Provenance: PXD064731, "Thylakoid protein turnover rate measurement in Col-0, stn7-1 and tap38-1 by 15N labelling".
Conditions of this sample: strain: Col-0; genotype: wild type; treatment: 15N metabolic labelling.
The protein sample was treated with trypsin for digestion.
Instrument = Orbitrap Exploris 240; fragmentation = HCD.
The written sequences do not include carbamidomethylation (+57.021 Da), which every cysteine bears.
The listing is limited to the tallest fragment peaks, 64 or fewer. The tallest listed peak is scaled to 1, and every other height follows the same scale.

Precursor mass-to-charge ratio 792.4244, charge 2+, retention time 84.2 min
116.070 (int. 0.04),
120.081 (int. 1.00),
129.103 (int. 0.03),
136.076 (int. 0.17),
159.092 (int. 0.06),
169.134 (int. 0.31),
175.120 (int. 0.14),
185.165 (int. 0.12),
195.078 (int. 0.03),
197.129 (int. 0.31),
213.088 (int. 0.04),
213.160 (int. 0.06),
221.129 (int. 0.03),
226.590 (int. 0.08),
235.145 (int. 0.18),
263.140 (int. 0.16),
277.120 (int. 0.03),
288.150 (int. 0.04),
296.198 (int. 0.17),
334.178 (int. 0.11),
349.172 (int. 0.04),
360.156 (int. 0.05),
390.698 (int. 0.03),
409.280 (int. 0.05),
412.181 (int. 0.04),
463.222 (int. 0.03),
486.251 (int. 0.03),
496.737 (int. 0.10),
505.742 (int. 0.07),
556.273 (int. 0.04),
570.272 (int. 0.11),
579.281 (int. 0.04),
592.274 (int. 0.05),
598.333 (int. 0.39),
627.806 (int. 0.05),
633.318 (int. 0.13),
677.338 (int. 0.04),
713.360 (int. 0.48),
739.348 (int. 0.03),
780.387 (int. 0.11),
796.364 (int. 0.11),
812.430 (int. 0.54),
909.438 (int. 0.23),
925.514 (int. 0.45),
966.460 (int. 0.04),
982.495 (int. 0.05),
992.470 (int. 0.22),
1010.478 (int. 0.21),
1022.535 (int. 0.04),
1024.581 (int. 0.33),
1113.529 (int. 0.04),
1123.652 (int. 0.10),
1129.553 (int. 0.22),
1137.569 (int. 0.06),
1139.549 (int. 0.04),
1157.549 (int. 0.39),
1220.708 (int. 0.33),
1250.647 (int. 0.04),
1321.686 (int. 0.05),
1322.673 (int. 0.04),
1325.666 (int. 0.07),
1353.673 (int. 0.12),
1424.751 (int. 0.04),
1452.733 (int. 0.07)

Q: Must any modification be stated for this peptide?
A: No reportable modification.

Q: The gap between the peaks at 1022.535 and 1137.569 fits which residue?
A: That is a gap of 115.034, so it matches aspartate (D) (residue mass 115.027).

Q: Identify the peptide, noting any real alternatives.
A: VYALDLLGFGWSDK
Chance of being right: 90%

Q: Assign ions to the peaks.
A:
m/z 120.081: imm F
m/z 129.103: y1-H2O
m/z 136.076: imm Y
m/z 159.092: imm W
m/z 235.145: a2
m/z 263.140: b2
m/z 334.178: b3
m/z 349.172: y3
m/z 463.222: internal YALD
m/z 592.274: y5
m/z 739.348: y6
m/z 796.364: y7
m/z 1022.535: y9
m/z 1137.569: y10
m/z 1250.647: y11
m/z 1321.686: y12
m/z 1322.673: b12

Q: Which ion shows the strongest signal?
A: The m/z 120.081 peak is imm F, meaning the immonium ion of phenylalanine.